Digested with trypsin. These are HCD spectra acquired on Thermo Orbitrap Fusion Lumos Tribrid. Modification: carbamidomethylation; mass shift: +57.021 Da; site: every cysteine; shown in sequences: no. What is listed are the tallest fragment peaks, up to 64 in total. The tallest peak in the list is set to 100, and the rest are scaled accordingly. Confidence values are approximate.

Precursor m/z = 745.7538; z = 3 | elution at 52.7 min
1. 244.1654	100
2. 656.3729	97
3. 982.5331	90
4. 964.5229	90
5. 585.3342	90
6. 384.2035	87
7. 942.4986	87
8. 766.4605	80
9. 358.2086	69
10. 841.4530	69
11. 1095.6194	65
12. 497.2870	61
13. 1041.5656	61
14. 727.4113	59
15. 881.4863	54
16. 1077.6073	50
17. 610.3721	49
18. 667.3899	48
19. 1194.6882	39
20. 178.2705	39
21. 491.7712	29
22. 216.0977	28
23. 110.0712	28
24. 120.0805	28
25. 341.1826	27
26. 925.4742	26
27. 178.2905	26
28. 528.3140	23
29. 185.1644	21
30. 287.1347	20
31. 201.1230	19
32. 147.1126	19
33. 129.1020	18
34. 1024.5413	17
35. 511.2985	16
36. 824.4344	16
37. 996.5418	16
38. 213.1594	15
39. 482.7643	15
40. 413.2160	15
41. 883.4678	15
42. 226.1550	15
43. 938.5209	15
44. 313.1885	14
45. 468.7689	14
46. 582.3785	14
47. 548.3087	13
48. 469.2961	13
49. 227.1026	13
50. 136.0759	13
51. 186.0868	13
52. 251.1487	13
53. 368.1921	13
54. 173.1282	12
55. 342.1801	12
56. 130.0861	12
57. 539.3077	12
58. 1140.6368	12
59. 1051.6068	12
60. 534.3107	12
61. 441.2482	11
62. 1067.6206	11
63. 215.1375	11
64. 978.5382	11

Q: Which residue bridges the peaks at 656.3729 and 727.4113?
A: The difference is 71.0384, which corresponds to alanine (A), residue mass 71.0371.

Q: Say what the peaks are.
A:
- 147.1126: y1 +K
- 244.1654: y2 +P
- 358.2086: y3 +N
- 528.3140: y5 +GL
- 585.3342: y6 +G
- 656.3729: y7 +A
- 727.4113: y8 +A
- 841.4530: y9 +N
- 942.4986: y10 +T
- 1041.5656: y11 +V
- 1140.6368: y12 +V
- 384.2035: b3 +VFH
- 497.2870: b4 +L
- 610.3721: b5 +L
- 667.3899: b6 +G
- 766.4605: b7 +V
- 881.4863: b8 +D
- 441.2482: b8++
- 982.5331: b9 +T
- 491.7712: b9++
- 1095.6194: b10 +L
- 548.3087: b10++
- 1194.6882: b11 +V
- 996.5418: b20++
- 129.1020: y1-H2O
- 130.0861: y1-NH3
- 226.1550: y2-H2O
- 341.1826: y3-NH3
- 925.4742: y10-NH3
- 1024.5413: y11-NH3
- 964.5229: b9-H2O
- 482.7643: b9-H2O++
- 1077.6073: b10-H2O
- 539.3077: b10-H2O++
- 582.3785: a5
- 1067.6206: a10
- 173.1282: int(VT-CO)
- 185.1644: int(LV-CO)
- 186.0868: int(NA)
- 201.1230: int(VT)
- 213.1594: int(LV)
- 215.1375: int(TL)
- 216.0977: int(TN)
- 251.1487: int(HL)
- 287.1347: int(TNA)
- 342.1801: int(GGLN)
- 511.2985: int(FHLL)
- 110.0712: Imm-H
- 120.0805: Imm-F

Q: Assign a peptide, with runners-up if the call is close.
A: VFHLLGVDTLVVTNAAGGLNPK
ID confidence: 99%

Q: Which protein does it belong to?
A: Purine nucleoside phosphorylase (PNP, P00491), residues 102 to 123.

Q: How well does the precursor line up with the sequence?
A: m/z calculated: 745.7547. Resulting error: -1.2 ppm.

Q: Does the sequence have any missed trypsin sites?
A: None.